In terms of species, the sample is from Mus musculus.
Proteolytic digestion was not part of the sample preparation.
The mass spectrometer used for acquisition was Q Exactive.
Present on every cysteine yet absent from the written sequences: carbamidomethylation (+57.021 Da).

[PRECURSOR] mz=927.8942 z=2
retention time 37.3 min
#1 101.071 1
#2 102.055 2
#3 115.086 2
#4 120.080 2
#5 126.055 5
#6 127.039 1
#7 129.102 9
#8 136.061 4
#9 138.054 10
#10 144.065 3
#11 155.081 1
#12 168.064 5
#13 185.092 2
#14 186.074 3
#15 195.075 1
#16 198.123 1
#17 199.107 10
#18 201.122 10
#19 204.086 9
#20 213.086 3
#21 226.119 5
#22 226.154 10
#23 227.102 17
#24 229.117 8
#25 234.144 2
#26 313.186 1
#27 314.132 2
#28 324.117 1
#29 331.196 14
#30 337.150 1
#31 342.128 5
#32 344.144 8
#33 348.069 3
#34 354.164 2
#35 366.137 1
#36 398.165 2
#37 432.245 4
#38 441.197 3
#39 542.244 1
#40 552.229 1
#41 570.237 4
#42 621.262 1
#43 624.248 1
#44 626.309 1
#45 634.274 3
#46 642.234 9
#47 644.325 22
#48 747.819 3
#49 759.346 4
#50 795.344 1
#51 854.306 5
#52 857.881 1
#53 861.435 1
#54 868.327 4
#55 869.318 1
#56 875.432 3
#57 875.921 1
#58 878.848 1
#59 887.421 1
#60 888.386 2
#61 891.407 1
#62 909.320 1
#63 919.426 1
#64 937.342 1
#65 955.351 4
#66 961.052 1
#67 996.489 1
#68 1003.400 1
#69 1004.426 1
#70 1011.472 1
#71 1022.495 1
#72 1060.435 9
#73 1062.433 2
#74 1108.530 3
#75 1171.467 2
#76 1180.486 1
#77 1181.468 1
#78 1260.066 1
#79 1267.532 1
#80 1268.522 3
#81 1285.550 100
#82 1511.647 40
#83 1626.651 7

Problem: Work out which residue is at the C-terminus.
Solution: Serine, S.

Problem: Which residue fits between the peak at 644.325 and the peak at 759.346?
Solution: A gap of 115.021 fits aspartate (D), residue mass 115.027.

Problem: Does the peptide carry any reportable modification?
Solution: None to report.

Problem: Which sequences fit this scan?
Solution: DLDPEPQGDEDPDTPKS
Conf.: confident
Other contenders: -

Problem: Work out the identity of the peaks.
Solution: 1285.550: y12+ | 1511.647: y14+ | 644.325: y6+ | 227.102: int. PE | 331.196: y3+ | 226.154: int. PK | 199.107: int. TP | 201.122: a2+ | 642.234: int. PQGDED | 1060.435: y10+ | 229.117: b2+ | 344.144: b3+ | 1626.651: y15+ | 226.119: int. PQ | 342.128: int. DPE | 432.245: y4+ | 570.237: b5+ | 759.346: y7+ | 441.197: b4+ | 634.274: y12-H2O++ | 747.819: y14-NH3++ | 213.086: int. DP | 1268.522: y12-NH3+ | 398.165: int. PQGD | 888.386: y8+ | 185.092: int. DP-CO | 234.144: y2+ | 102.055: E immonium | 1171.467: y11-NH3+ | 314.132: int. PDT | 626.309: y6-H2O+ | 1267.532: y12-H2O+ | 542.244: a5+ | 313.186: y3-H2O+ | 101.071: Q immonium | 552.229: b5-H2O+ | 795.344: b7+ | 198.123: int. PQ-CO | 324.117: int. DPE-H2O

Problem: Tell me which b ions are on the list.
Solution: b2, b3, b4, b5 and b7.